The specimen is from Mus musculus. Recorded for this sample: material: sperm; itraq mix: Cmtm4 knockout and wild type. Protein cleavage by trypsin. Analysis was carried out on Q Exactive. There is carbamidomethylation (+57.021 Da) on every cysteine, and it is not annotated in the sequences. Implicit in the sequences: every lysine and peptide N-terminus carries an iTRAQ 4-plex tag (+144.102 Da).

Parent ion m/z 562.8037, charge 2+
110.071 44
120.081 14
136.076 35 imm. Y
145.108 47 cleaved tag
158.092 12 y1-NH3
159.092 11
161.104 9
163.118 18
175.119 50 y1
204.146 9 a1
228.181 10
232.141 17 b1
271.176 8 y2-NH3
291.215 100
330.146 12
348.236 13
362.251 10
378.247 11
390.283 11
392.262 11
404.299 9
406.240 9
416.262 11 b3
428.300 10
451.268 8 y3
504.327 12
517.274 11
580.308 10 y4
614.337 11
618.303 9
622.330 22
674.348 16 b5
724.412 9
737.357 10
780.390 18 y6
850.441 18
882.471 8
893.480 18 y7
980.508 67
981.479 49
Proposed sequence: SLAEEYLR (99%)
Elemental formula: C47[13C]3H81N12[15N]O16
Theoretical neutral mass: 1123.5995 Da
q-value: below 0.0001
Protein: Translin-associated factor X-interacting protein 1 (Tsnaxip1, Q99P25)
Position in protein: 225-232
Protein's organism: Mus musculus
Measured neutral mass: 1123.593 Da